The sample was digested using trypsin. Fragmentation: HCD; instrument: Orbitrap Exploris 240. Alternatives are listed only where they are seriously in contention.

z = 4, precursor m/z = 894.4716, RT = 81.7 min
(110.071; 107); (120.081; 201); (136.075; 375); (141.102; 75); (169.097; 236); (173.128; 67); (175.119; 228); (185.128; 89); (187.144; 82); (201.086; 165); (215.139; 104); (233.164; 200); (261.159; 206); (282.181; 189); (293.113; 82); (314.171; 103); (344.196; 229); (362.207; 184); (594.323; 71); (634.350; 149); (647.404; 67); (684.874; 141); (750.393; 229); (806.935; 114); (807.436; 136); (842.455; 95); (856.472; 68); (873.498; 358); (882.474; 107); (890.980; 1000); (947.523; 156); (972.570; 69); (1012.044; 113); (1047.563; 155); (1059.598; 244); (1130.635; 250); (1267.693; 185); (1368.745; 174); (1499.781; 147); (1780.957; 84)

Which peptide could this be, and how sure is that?
LFTLAESLGGYESLAELPAIMTHASVPEK(+229.16)DR
Est. probability: 0.99

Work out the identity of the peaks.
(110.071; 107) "immonium H"; (120.081; 201) "immonium F"; (136.075; 375) "immonium Y"; (141.102; 75) "internal PA-CO"; (169.097; 236) "internal PA"; (173.128; 67) "?"; (175.119; 228) "y1"; (185.128; 89) "internal LA"; (187.144; 82) "internal TL-CO"; (201.086; 165) "internal AE"; (215.139; 104) "internal TL"; (233.164; 200) "a2"; (261.159; 206) "b2"; (282.181; 189) "internal LPA"; (293.113; 82) "internal YE"; (314.171; 103) "internal LAE"; (344.196; 229) "b3-H2O"; (362.207; 184) "b3"; (594.323; 71) "y14+++"; (634.350; 149) "y9++"; (647.404; 67) "y3"; (684.874; 141) "y10++"; (750.393; 229) "y11++"; (806.935; 114) "y12++"; (807.436; 136) "y12++ M+1"; (842.455; 95) "y13++"; (856.472; 68) "y5-NH3"; (873.498; 358) "y5"; (882.474; 107) "y14-NH3++"; (890.980; 1000) "y14++"; (947.523; 156) "y15++"; (972.570; 69) "y6"; (1012.044; 113) "y16++"; (1047.563; 155) "y17++"; (1059.598; 244) "y7"; (1130.635; 250) "y8"; (1267.693; 185) "y9"; (1368.745; 174) "y10"; (1499.781; 147) "y11"; (1780.957; 84) "y14"

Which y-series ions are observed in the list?
y1, y3, y5, y6, y7, y8, y9, y10, y11, y12, y13, y14, y15, y16 and y17.